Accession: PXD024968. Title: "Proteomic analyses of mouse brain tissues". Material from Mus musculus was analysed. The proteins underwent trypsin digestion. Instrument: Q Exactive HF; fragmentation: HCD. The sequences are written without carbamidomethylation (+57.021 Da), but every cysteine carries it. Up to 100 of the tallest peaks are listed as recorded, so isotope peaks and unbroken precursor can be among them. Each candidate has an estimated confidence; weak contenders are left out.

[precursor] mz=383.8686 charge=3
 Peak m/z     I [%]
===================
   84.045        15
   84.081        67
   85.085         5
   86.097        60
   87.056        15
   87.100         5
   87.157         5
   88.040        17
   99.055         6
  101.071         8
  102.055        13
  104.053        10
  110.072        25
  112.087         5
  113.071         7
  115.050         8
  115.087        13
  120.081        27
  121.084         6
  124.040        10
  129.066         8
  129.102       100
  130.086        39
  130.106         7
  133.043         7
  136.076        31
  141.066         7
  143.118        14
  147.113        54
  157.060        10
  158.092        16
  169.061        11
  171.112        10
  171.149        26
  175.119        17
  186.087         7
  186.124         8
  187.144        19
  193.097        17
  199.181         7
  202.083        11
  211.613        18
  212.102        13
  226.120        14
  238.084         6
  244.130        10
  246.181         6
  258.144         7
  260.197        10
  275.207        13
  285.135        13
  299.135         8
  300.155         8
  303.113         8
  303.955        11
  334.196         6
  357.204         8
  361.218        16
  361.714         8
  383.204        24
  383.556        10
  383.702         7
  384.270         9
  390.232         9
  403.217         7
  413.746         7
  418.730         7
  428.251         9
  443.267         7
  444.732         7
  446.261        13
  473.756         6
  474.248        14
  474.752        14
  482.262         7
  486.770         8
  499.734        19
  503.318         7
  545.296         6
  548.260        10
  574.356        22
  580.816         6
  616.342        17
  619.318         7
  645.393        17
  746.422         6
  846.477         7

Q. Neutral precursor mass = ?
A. The calculation (m/z − 1.00728) × 3 returns 1148.584 Da.

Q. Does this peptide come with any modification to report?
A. The answer is no.

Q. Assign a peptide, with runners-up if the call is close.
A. NAQDFKEAVK
Probability: 0.99

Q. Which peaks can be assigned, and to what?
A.
- y1-H2O, 129.102
- Imm-K-NH3, 84.081
- y1, 147.113
- y1-NH3, 130.086
- Imm-F, 120.081
- y5, 574.356
- Imm-D, 88.040
- a2, 158.092
- y6(2+), 361.218
- Imm-E-H2O, 84.045
- a1, 87.056
- y8-NH3(2+), 474.248
- y8-NH3(2+) iso1, 474.752
- y4, 446.261
- Imm-E, 102.055
- b2-NH3, 169.061
- y4-H2O, 428.251
- Imm-Q, 101.071
- EAV internal, 300.155
- y1-H2O iso1, 130.106
- b2, 186.087
- y7(2+), 418.730
- y8-H2O(2+), 473.756
- Imm-F iso1, 121.084
- y2, 246.181
- Imm-K-NH3 iso1, 85.085

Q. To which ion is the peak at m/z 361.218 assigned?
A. For m/z 361.218, the assignment is y6(2+): the last 6 residues (FKEAVK), charge 2+.

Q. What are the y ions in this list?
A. y1, y2, y4, y5, y6 and y7.

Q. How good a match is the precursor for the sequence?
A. Computed m/z 383.8681, giving +1.2 ppm error.

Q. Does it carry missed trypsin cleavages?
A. 1, located after K6.